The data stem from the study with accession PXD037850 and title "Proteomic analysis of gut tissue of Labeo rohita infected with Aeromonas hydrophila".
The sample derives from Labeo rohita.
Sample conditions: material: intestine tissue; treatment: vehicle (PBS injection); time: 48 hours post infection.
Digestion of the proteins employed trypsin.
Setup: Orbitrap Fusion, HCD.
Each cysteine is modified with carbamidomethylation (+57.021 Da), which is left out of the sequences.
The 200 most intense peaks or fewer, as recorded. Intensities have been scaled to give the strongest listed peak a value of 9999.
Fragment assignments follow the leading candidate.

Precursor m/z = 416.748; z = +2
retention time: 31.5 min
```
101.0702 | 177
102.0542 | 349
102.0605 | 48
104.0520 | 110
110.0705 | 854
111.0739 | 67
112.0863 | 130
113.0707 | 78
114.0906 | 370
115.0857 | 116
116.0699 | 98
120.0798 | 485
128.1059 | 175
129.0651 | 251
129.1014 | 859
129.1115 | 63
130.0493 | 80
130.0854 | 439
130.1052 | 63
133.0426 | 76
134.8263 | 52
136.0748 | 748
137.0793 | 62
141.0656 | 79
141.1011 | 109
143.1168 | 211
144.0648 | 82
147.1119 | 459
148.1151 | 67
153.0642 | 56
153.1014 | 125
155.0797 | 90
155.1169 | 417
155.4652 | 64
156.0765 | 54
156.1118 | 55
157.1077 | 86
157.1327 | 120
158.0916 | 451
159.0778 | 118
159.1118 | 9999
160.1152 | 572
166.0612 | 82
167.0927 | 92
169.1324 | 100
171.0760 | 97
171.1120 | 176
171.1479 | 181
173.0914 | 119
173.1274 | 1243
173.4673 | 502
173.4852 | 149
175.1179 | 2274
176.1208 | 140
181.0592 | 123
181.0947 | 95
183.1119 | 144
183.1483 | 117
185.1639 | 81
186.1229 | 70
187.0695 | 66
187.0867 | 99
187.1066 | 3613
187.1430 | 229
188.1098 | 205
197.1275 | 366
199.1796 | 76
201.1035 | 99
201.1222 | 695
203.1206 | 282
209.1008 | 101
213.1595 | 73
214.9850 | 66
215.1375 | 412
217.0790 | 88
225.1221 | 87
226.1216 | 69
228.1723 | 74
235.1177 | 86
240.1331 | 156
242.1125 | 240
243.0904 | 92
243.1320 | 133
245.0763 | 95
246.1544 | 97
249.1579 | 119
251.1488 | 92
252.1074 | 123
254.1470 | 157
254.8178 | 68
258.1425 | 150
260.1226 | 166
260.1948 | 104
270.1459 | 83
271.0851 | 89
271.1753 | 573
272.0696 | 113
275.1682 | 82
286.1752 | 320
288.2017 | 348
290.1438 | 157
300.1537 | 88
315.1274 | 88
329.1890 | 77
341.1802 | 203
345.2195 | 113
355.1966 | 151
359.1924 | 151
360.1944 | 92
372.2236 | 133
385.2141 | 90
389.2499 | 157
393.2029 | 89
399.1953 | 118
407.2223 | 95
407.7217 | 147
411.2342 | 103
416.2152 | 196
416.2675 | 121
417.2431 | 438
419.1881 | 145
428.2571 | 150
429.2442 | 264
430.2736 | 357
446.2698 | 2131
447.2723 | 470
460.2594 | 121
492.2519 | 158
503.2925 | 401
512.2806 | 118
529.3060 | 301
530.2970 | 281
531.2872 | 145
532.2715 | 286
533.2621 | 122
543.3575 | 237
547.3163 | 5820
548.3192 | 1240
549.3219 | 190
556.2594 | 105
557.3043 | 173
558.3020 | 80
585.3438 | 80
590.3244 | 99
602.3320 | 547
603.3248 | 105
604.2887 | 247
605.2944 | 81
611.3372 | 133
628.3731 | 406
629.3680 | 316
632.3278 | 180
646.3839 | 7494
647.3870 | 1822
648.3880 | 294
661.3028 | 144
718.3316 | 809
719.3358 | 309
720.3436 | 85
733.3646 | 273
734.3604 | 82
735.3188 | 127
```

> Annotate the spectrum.
159.1118,a2
646.3839,y6
547.3163,y5
187.1066,b2
175.1179,y1
446.2698,y4
647.3870,y6 M+1
173.1274,int VT-CO
548.3192,y5 M+1
201.1222,int VT
271.1753,y2-NH3
160.1152,a2 M+1
447.2723,y4 M+1
158.0916,y1-NH3
215.1375,int TI
628.3731,y6-H2O
197.1275,int TI-H2O
288.2017,y2
286.1752,b3
529.3060,y5-H2O
648.3880,y6 M+2
429.2442,y4-NH3
242.1125,int TGT-H2O
187.1430,int TI-CO
188.1098,b2 M+1
549.3219,y5 M+2
260.1226,int TGT
389.2499,y3
240.1331,int VTG-H2O
359.1924,int VTGT
258.1425,int VTG
428.2571,y4-H2O
183.1119,int VT-H2O
176.1208,y1 M+1
372.2236,y3-NH3
112.0863,immonium R-NH3
157.1077,y1-H2O
129.1115,immonium R

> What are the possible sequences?
SVVTGTIR, secure, 99%

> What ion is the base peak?
Ion: a2. m/z: 159.1118. Corresponds to the first 2 residues (SV), charge 1+, minus CO.